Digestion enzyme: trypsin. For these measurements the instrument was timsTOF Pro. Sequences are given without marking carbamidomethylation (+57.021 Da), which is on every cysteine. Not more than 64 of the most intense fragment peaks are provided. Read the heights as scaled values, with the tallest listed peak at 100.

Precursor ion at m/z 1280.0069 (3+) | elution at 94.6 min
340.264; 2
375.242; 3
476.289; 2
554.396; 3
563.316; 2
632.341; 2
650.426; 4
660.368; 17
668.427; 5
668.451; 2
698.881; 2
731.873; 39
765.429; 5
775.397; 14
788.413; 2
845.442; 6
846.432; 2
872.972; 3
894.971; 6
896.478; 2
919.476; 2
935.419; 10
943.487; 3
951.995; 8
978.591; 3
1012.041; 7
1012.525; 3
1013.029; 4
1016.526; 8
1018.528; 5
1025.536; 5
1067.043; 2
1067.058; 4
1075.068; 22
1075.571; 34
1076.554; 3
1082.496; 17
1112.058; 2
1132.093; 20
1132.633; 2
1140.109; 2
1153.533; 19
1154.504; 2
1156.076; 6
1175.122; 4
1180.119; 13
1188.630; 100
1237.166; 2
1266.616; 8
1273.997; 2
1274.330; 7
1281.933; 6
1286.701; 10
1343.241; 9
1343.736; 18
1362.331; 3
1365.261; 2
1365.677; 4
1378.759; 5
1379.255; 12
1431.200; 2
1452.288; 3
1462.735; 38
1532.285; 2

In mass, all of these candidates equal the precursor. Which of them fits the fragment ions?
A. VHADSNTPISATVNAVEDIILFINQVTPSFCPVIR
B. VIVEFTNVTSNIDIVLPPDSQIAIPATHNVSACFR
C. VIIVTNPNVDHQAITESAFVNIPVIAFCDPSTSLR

Candidate C. Count the b and y ions that match: 2 for A, 0 for B and 28 for C.

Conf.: 0.99
Peaks accounted for: y3 (375.242), y4 (476.289), y5 (563.316), y6 (660.368), y13²⁺ (731.873), y7 (775.397), y14²⁺ (788.413), y15²⁺ (845.442), b16²⁺ (872.972), y16²⁺ (894.971), y8 (935.419), b18-NH3²⁺ (943.487), b18²⁺ (951.995), b19-H2O²⁺ (1016.526), b19²⁺ (1025.536), b20²⁺ (1075.068), b20²⁺ 13C (1075.571), y9 (1082.496), y20²⁺ (1112.058), b21²⁺ (1132.093), y10 (1153.533), b22-NH3²⁺ (1180.119), b22²⁺ (1188.630), b23²⁺ (1237.166), y11 (1266.616), precursor-H2O³⁺ (1273.997), precursor-NH3³⁺ (1274.330), b24²⁺ (1286.701), b25²⁺ (1343.241), b25²⁺ 13C (1343.736), y12 (1365.677), b26²⁺ (1378.759), b26²⁺ 13C (1379.255), b27²⁺ (1452.288), y13 (1462.735), b28²⁺ (1532.285)